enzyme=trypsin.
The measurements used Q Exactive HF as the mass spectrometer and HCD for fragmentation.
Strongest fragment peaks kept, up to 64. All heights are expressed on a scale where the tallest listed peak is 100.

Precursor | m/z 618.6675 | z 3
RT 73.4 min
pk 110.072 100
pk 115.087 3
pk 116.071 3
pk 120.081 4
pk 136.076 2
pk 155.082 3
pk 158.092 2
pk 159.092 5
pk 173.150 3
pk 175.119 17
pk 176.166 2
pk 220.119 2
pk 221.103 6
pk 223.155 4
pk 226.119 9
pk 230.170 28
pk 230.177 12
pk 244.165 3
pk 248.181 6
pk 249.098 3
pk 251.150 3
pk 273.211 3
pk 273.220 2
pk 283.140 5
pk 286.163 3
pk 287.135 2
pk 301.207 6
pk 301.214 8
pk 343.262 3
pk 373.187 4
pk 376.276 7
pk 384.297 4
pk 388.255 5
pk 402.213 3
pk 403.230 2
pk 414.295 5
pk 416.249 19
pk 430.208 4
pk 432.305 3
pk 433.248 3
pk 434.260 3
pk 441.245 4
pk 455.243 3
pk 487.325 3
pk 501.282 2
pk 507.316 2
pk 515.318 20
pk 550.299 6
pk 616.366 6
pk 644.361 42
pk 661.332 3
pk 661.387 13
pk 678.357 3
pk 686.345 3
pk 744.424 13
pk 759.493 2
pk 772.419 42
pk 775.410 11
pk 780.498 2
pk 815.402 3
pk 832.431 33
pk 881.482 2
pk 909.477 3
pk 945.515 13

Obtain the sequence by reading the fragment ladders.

Precursor at m/z 618.6675 and 3+, hence neutral mass 1852.981 Da.

The y-ion series, read from the C-terminus, with a start of 19.018 (water plus a proton):
y1 175.119: +156.101 = R
y3 403.230: +228.111 = a gap that may be D + L/I, or E + V, or M + P (this step gives no order)
y4 550.299: +147.069 = F
y5 678.357: +128.058 = Q
y6 775.410: +97.053 = P
y7 832.431: +57.021 = G
y8 945.515: +113.084 = L/I
Subtracting the last y ion from MH+: 908.47 = an unresolved gap

b ions read from the N-terminal end; the starting point is a proton (1.007):
b1 416.249: +415.242 = W with the terminal +229.16
b2 515.318: +99.069 = V
b3 644.361: +129.043 = E
b4 772.419: +128.058 = Q
b5 909.477: +137.058 = H

So far the sequence reads [TMT6plex]-WVEQHLGPQF(228.111 Da)R, with masses in place of the unread parts. L is written for L/I.

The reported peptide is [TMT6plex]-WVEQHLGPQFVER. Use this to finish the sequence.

228.111 Da is VE, whose residues add up to 228.111.
Calculated mass 1852.979 Da; observed 1852.981 Da.

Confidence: confident
Ion assignments:
110.072  Imm-H
120.081  Imm-F
155.082  GP internal
158.092  y1-NH3
159.092  Imm-W
175.119  y1
223.155  HL-CO internal
226.119  PQ internal
230.170  cleaved tag
251.150  HL internal
283.140  GPQ internal
287.135  y2-NH3
373.187  PQF internal
388.255  a1
403.230  y3
416.249  b1
430.208  GPQF internal
455.243  b5++
487.325  a2
515.318  b2
550.299  y4
616.366  a3
644.361  b3
661.332  y5-NH3
678.357  y5
744.424  a4
772.419  b4
775.410  y6
815.402  y7-NH3
832.431  y7
881.482  a5
909.477  b5
945.515  y8